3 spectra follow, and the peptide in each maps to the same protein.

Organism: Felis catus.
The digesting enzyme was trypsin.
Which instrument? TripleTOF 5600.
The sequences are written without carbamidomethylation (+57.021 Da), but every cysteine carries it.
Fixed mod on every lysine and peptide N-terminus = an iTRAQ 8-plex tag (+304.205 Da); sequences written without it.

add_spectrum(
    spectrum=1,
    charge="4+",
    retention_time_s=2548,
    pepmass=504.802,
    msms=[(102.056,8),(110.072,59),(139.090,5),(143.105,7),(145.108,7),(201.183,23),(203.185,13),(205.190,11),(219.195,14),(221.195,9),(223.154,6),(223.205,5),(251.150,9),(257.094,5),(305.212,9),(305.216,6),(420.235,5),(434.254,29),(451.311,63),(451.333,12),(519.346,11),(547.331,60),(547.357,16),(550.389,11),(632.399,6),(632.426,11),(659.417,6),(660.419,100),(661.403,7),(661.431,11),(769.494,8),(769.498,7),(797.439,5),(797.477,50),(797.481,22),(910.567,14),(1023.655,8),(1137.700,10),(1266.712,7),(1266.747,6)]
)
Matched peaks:
- y1, 451.311
- y2, 550.389
- b1, 434.254
- b2, 547.331
- b3, 660.419
- b4, 797.481
- b5, 910.567
- b6, 1023.655
- b7, 1137.700
- b8, 1266.747
- a2, 519.346
- a3, 632.426
- int LH-CO, 223.154
- int LH, 251.150
- immonium E, 102.056
- immonium H, 110.072
- whole tag, 305.212
Putative IDs:
- ELLHLLNEEAVK | 99%

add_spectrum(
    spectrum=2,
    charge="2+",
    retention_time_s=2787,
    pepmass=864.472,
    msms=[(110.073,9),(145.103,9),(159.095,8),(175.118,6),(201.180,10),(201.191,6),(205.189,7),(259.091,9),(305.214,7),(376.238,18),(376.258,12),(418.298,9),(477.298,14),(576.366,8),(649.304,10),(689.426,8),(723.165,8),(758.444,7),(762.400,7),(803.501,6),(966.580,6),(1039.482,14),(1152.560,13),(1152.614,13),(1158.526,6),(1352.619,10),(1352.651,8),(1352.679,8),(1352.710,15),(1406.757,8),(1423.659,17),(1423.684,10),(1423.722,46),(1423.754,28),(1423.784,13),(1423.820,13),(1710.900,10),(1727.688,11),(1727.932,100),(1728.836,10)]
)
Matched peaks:
- y1, 175.118
- y5, 649.304
- y6, 762.400
- y8, 1039.482
- y9, 1152.560
- y11, 1352.710
- b2, 477.298
- b3, 576.366
- b5, 803.501
- b10-NH3, 1423.722
- precursor, 1727.932
- whole tag, 305.214
Putative IDs:
- ATVLNYLSNCIR | 99%

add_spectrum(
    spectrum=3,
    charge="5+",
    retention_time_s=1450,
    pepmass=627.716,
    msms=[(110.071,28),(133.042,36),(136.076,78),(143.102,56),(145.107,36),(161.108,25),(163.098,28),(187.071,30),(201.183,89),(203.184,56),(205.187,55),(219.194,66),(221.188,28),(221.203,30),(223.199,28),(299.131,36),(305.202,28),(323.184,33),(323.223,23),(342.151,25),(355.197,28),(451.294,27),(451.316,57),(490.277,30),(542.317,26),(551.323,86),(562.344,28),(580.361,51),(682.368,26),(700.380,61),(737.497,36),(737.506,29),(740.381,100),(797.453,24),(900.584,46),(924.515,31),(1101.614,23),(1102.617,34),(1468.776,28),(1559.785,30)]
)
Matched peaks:
- y1, 451.316
- y2, 580.361
- y3, 740.381
- y5, 924.515
- b1, 737.506
- b2, 900.584
- b4++, 551.323
- b7++, 700.380
- b8, 1559.785
- y2-H2O, 562.344
- b4-H2O++, 542.317
- int SNP, 299.131
- immonium C(cam), 133.042
- immonium Y, 136.076
Putative IDs:
- KYSNPSNCYSGESQAICEK | 99%

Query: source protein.
Alpha-2-macroglobulin (A2M, A0ABI7YCN6).

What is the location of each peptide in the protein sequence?
KYSNPSNCYSGESQAICEK (260-278), ATVLNYLSNCIR (804-815), ELLHLLNEEAVK (1155-1166).

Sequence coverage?
3% of the sequence (43 out of 1464 residues).